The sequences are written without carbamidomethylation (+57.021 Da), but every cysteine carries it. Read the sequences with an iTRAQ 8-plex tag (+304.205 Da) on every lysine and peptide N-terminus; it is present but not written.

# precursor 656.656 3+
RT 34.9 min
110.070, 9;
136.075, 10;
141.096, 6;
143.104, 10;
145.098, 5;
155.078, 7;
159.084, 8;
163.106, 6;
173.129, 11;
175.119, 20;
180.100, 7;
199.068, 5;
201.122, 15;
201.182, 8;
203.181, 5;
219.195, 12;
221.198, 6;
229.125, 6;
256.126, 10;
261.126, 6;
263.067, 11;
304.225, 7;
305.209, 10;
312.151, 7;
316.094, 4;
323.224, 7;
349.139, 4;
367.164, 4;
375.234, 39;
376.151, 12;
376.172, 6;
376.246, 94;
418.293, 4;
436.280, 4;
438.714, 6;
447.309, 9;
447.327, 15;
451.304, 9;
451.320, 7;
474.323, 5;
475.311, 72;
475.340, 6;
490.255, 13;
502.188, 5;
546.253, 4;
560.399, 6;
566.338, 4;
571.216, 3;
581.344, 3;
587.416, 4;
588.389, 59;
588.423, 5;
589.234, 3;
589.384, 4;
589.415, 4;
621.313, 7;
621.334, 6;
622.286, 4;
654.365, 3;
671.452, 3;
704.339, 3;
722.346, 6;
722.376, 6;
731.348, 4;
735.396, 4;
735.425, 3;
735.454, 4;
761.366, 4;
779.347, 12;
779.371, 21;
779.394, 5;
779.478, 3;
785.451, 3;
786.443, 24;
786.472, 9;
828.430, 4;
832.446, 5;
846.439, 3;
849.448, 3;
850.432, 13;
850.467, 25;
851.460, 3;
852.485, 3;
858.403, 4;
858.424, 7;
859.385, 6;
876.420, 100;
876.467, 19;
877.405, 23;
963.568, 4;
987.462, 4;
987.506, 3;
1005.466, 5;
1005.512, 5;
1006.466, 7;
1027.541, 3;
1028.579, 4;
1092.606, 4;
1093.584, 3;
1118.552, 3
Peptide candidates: {"AVLM[Oxidation]DLEPGTMDSIR": 0.50, "AVLM[Oxidation]DLEPGTMDSLR": 0.50}
The I/L forms fit the peaks equally well.
Neutral mass: 1966.946 Da
Matched peaks (best match): PG internal (155.078), SI-CO internal (173.129), y1 (175.119), SI internal (201.122), PGT internal (256.126), LM[Oxidation] internal (261.126), M[Oxidation]D internal (263.067), cleaved tag (305.209), y3 (375.234), LM[Oxidation]D internal (376.151), b1 (376.246), y8 2+ (438.714), a2 (447.327), b2 (475.311), y4 (490.255), PGTMD internal (502.188), a3 (560.399), b3 (588.389), PGTMDS internal (589.234), b3 isotope (589.384), y5 (621.313), y6-H2O (704.339), y6 (722.346), b4 (735.425), y7-H2O (761.366), y7 (779.371), b5-CH4SO (786.472), b5-H2O (832.446), b5 (850.467), b5 isotope (851.460), y8-H2O (858.424), y8-NH3 (859.385), y8 (876.420), b6 (963.568), y9-H2O (987.462), y9 (1005.466), b7-CH4SO (1028.579), b7 (1092.606), y10 (1118.552)

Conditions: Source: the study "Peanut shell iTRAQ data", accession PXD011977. The biological source of the sample is Arachis hypogaea. The sample: run type: fraction series; material: shell; extract: high-pH reversed-phase peptide fraction; itraq channels: mixed treatment conditions. Proteolysis: trypsin. Mass spectrometer used: TripleTOF 5600.